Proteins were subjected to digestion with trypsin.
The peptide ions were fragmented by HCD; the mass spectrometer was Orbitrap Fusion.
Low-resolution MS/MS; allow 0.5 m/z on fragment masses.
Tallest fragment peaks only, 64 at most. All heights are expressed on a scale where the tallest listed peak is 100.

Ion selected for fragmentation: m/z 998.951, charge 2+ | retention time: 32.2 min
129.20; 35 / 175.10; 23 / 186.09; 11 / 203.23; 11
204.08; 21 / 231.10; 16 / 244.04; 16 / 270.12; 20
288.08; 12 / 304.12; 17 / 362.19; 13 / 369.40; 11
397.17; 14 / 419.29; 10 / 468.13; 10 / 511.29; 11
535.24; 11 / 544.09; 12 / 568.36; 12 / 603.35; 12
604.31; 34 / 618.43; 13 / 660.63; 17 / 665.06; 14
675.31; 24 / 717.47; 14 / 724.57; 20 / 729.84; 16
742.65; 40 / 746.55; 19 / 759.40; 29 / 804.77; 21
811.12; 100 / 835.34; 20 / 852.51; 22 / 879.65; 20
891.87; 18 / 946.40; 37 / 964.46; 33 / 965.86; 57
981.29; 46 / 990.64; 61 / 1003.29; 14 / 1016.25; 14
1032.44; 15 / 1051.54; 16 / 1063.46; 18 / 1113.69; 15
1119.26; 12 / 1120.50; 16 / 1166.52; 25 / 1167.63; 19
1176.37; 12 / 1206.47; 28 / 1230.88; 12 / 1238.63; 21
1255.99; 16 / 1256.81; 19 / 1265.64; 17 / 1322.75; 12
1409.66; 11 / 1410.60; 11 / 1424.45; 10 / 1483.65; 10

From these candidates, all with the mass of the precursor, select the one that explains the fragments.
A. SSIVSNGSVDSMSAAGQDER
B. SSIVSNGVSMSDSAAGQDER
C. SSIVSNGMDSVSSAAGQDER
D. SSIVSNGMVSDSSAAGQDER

Best fit: A
Counting the matched b and y ions gives 14 for A, 10 for B, 10 for C and 9 for D.

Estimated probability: 0.99
Annotated peaks: 175.10 [b2+ or y1+] | 270.12 [b3-H2O+] | 288.08 [b3+] | 304.12 [y2+] | 419.29 [y3+] | 604.31 [y5+] | 675.31 [y6+] | 946.40 [b10+] | 964.46 [y9+] | 1051.54 [y10+] | 1166.52 [y11+] | 1167.63 [y11+ isotope] | 1265.64 [y12+] | 1322.75 [b14+] | 1409.66 [y14+] | 1410.60 [y14+ isotope]